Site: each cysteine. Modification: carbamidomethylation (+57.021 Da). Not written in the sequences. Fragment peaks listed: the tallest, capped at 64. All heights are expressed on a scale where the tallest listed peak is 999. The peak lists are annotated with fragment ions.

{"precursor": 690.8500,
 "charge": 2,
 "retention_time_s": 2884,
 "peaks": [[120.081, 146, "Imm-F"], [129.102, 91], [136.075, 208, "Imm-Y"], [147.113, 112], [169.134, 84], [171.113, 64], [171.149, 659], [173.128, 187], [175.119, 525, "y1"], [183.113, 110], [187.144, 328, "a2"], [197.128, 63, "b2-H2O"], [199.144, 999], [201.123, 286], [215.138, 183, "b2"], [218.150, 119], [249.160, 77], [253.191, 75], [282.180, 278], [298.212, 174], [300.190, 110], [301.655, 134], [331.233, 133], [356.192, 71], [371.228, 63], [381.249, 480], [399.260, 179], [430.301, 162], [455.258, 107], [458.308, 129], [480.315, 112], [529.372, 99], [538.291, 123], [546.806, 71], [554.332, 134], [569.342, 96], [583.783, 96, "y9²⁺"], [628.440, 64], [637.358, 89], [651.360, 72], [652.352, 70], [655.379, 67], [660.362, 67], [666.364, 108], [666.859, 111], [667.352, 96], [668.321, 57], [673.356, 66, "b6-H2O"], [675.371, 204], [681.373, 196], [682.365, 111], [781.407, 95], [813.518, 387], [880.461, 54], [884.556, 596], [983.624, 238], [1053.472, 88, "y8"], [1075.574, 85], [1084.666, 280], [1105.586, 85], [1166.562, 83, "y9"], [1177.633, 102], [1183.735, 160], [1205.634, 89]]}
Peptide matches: {"TIIDTFHQYSR": "outside chance"}
Precursor neutral mass: 1379.685 Da

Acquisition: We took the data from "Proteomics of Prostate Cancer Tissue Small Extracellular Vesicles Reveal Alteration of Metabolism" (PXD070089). Sample: Mus musculus. The sample: material: prostate tissue small extracellular vesicles; extract: ultracentrifugation with iodixanol density cushion. The digesting enzyme was trypsin. Fragmentation by HCD; spectra measured on Q Exactive HF.